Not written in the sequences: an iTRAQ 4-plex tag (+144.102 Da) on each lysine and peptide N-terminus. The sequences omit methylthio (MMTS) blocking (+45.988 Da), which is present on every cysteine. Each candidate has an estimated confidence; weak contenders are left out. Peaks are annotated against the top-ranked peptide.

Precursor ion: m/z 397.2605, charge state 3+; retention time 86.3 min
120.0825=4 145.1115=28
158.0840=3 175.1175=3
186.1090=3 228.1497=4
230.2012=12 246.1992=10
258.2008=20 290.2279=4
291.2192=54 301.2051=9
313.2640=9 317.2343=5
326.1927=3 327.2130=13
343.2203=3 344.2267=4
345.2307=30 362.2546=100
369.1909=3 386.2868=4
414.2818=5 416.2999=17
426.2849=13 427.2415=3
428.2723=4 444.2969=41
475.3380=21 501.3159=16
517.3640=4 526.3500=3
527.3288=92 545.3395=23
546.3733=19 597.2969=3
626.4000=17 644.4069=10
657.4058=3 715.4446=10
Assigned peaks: y1 +K (291.2192) | y2 +A (362.2546) | y3 +I (475.3380) | y4 +A (546.3733) | b2 +LS (345.2307) | b3 +V (444.2969) | b4 +T (545.3395) | b5 +V (644.4069) | b6 +A (715.4446) | y7-H2O 2+ (414.2818) | b2-H2O (327.2130) | b3-H2O (426.2849) | b4-H2O (527.3288) | b5-H2O (626.4000) | a1 (230.2012) | a2 (317.2343) | a3 (416.2999) | tag ion (145.1115)
Peptide: LSVTVAIAK
Chance of being right: 0.75
Runners-up: ISVTVAIAK [0.25]
Mass alone cannot separate the I and L versions.
Precursor neutral mass: 1188.760 Da

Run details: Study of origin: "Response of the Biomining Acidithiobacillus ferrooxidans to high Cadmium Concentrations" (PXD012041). The sample is from Acidithiobacillus ferrooxidans ATCC 53993. Sample conditions: strain: ATCC 53993; material: cells; itraq mix: control (114), adapted to 100 mM CdSO4 (115), 60 min shock in 75 mM CdSO4 (116). Protease for the digest: trypsin. The data come from TripleTOF 5600.